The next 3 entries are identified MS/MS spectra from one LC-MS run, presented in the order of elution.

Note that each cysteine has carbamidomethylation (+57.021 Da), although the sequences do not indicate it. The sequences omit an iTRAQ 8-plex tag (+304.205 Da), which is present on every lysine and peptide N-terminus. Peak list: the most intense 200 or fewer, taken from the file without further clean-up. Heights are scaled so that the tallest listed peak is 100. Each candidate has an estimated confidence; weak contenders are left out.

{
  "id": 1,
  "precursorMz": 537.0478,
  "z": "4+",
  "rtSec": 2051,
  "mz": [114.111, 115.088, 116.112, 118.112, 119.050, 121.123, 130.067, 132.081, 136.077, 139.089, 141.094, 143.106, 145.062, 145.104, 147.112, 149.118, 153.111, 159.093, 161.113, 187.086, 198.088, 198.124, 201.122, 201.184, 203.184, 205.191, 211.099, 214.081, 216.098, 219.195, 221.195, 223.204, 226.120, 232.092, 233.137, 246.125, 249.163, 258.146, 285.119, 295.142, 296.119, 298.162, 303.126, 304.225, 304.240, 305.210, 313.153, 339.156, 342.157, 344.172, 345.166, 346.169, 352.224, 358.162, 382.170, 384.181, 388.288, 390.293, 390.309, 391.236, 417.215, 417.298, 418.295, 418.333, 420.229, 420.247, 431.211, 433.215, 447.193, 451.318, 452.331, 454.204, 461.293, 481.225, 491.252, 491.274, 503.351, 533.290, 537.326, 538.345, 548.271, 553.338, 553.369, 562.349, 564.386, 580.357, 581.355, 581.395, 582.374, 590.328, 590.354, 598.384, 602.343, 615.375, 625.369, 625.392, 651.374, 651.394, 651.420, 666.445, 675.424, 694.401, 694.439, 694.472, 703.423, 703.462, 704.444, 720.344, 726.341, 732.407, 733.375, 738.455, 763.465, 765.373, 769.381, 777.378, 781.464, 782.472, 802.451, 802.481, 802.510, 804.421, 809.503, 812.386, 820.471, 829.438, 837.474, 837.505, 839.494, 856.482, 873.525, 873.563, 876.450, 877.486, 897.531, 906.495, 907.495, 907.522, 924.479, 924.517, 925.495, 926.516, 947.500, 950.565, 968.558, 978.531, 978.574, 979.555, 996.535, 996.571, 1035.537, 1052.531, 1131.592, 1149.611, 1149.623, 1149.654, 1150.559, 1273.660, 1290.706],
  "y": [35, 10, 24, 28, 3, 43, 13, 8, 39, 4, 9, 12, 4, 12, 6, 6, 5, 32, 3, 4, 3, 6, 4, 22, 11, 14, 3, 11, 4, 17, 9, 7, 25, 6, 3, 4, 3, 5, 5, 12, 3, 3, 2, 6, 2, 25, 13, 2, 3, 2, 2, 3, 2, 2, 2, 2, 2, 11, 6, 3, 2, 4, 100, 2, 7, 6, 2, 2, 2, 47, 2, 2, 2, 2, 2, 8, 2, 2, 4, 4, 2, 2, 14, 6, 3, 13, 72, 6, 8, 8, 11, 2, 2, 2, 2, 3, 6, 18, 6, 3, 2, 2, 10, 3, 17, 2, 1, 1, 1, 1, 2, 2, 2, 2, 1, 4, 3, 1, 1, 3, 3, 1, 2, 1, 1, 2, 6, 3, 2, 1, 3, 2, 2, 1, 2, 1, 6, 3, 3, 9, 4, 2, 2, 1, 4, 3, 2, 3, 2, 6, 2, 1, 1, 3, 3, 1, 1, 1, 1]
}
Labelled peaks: 451.32 -> y1 | 580.36 -> y2 | 651.39 -> y3 | 837.47 -> y4 | 924.52 -> y5 | 1149.62 -> y7 | 418.30 -> b1 | 581.36 -> b2 | 694.44 -> b3 | 781.46 -> b4 | 996.57 -> b7 | 562.35 -> y2-H2O | 906.50 -> y5-H2O | 907.50 -> y5-NH3 | 1035.54 -> y6-NH3 | 1131.59 -> y7-H2O | 763.47 -> b4-H2O | 820.47 -> b5-H2O | 907.52 -> b6-H2O | 1290.71 -> b10-H2O | 390.29 -> a1 | 553.37 -> a2 | 666.45 -> a3 | 198.09 -> int(QS-H2O) | 201.12 -> int(IS) | 214.08 -> int(SGS-H2O) | 216.10 -> int(QS) | 232.09 -> int(SGS) | 303.13 -> int(SGSA) | 136.08 -> immonium Y | 159.09 -> immonium W | 305.21 -> cleaved tag | 114.11 -> tag reporter | 116.11 -> tag reporter | 118.11 -> tag reporter | 121.12 -> tag reporter | 782.47 -> b4 M+1
Best match: IYISGSAPQSWAEK
Reliability: very high, 99%
Modifications: only the fixed ones
Precursor error: -5.0 ppm
Protein: SMB domain-containing protein (VTN, A0ABI8A335)
Position in protein: 345-358

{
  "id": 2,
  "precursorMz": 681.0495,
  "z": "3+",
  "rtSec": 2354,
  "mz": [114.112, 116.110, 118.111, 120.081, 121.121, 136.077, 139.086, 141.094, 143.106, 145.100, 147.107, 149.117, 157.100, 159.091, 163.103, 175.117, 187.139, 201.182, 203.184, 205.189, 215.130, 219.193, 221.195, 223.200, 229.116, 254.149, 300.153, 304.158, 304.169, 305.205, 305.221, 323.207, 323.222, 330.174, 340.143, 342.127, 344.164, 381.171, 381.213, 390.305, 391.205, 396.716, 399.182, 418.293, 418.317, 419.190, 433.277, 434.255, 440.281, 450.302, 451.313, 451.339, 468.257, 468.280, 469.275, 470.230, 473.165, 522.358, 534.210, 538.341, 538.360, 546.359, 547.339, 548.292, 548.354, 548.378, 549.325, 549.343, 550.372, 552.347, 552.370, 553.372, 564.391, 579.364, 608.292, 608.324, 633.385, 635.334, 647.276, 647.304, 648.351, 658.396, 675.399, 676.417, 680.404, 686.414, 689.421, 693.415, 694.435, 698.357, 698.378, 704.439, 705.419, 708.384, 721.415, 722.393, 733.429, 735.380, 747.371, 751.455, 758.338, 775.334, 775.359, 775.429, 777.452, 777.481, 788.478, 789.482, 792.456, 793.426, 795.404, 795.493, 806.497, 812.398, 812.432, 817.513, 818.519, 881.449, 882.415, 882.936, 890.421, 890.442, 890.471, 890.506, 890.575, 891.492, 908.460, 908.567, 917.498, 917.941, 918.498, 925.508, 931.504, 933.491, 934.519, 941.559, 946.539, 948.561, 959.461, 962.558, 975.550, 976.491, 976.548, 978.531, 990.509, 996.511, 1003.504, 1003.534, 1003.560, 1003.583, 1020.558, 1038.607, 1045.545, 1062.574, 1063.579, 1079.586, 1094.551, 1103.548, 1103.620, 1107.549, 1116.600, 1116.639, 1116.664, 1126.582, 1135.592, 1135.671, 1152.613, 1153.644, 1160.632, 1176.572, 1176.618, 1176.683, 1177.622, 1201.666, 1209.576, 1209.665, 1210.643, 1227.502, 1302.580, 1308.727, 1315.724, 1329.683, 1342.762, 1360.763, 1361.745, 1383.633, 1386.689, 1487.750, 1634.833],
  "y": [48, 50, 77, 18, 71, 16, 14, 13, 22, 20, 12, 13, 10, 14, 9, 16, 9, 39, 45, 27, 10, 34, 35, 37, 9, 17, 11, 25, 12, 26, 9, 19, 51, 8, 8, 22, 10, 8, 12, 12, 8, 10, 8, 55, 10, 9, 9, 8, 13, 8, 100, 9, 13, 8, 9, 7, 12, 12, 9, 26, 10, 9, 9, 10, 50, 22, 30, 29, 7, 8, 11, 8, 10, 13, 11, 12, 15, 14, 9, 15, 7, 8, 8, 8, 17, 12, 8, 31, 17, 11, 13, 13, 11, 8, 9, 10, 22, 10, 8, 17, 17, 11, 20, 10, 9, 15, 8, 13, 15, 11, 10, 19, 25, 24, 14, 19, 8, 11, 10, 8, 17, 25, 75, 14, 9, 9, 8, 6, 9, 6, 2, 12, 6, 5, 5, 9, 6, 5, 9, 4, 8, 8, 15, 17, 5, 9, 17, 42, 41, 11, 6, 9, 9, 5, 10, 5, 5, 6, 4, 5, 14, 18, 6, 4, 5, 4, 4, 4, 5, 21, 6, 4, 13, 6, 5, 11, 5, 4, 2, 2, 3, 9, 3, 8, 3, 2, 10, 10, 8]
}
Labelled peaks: 451.31 -> y1 | 538.34 -> y2 | 698.38 -> y3 | 812.43 -> y4 | 925.51 -> y5 | 1038.61 -> y6 | 418.29 -> b1 | 549.34 -> b2 | 775.43 -> b4 | 890.47 -> b5 | 1003.53 -> b6 | 1116.64 -> b7 | 795.40 -> y4-NH3 | 908.46 -> y5-NH3 | 1020.56 -> y6-H2O | 390.31 -> a1 | 975.55 -> a6 | 342.13 -> int(PED) | 473.17 -> int(MPED) | 114.11 -> tag reporter | 116.11 -> tag reporter | 118.11 -> tag reporter | 121.12 -> tag reporter
Best match: IMPEDIIINCSK
Reliability: high, 90%
Modifications: only the fixed ones
Precursor error: +2.8 ppm
Protein: DNA topoisomerase I (TOP1, A0ABI7ZFF4)
Position in protein: 379-390

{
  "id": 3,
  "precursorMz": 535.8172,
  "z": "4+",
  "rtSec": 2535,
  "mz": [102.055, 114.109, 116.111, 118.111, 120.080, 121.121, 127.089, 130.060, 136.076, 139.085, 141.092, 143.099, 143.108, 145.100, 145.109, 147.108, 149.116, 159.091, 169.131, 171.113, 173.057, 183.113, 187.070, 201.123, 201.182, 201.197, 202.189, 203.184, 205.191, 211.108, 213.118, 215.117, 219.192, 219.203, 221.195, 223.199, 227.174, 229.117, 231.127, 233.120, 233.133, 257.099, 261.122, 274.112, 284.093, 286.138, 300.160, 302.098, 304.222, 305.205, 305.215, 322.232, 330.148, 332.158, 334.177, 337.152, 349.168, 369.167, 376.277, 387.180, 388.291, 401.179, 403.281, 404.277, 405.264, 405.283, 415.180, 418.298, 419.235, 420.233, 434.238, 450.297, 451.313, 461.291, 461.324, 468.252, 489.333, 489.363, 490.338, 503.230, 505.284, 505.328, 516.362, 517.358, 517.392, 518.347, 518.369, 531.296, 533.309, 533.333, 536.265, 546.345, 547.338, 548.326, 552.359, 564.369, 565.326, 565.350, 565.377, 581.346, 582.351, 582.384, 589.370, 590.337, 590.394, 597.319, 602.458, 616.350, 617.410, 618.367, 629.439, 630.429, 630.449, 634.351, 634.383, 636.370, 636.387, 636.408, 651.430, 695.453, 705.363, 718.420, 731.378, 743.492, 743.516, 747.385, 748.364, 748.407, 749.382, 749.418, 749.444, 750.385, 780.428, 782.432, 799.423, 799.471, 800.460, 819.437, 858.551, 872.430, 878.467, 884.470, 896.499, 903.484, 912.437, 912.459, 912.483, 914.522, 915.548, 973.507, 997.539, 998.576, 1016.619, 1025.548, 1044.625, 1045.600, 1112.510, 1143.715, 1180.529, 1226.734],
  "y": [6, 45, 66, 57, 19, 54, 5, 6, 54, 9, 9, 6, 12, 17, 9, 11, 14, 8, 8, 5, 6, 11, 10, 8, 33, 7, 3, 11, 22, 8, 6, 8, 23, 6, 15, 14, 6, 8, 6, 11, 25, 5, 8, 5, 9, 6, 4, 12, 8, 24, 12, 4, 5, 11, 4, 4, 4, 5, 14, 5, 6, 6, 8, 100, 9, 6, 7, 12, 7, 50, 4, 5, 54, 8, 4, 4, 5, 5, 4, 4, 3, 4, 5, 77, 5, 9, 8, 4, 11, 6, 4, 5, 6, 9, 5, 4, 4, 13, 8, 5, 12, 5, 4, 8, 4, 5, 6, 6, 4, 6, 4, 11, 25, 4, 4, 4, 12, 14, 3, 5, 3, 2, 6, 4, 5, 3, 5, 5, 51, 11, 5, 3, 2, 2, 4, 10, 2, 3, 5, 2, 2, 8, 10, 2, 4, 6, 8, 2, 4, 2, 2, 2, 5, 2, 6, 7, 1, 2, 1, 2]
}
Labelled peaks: 451.31 -> y1 | 565.35 -> y2 | 636.41 -> y3 | 799.47 -> y4 | 896.50 -> y5 | 997.54 -> y6 | 404.28 -> b1 | 517.36 -> b2 | 630.45 -> b3 | 743.52 -> b4 | 858.55 -> b5 | 1044.63 -> b7 | 548.33 -> y2-NH3 | 782.43 -> y4-NH3 | 747.39 -> y11-NH3++ | 1226.73 -> b9-H2O | 376.28 -> a1 | 489.36 -> a2 | 602.46 -> a3 | 1016.62 -> a7 | 286.14 -> int(LDG) | 302.10 -> int(DGE) | 332.16 -> int(PYA) | 415.18 -> int(LDGE) | 102.06 -> immonium E | 136.08 -> immonium Y | 114.11 -> tag reporter | 116.11 -> tag reporter | 118.11 -> tag reporter | 121.12 -> tag reporter | 405.28 -> b1 M+1
Best match: VLLLDGEVTPYANK
Reliability: very high, 99%
Modifications: only the fixed ones
Precursor error: -0.2 ppm
Protein: Calcium-transporting ATPase (ATP2B4, A0ABI7YRU4)
Position in protein: 1166-1179

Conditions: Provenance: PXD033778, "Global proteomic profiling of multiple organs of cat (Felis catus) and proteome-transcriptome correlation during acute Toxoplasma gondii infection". Organism(s): Felis catus. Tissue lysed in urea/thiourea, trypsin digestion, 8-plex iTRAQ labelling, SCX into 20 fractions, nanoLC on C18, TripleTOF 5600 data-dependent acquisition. Conditions of this sample: time: 7 days post-infection. Digestion protease: trypsin. The mass spectrometer used for acquisition was TripleTOF 5600.